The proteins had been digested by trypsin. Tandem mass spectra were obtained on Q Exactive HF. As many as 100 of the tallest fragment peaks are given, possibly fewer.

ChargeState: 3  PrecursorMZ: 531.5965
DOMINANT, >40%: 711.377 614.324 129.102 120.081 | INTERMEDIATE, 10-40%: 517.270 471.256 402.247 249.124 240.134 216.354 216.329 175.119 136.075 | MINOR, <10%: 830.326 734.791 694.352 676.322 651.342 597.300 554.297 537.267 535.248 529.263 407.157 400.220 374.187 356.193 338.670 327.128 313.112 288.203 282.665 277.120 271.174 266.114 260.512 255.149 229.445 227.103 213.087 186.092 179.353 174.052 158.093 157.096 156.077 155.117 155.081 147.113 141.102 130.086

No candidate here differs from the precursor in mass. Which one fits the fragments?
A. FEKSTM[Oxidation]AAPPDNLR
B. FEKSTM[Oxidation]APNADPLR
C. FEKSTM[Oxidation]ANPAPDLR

A fits best. Count of matched b and y ions: 8 for A, 3 for B and 3 for C.

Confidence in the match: 99%
Peak labels: 120.08 (immonium F); 158.09 (y1-NH3); 175.12 (y1); 213.09 (int PD); 240.13 (int AAP); 249.12 (a2); 271.17 (y2-NH3); 277.12 (b2); 288.20 (y2); 327.13 (int PDN); 356.19 (y6++); 402.25 (y3); 407.16 (int STM[Oxidation]A); 517.27 (y4); 537.27 (int PPDNL); 597.30 (y5-NH3); 614.32 (y5); 694.35 (y6-NH3); 711.38 (y6)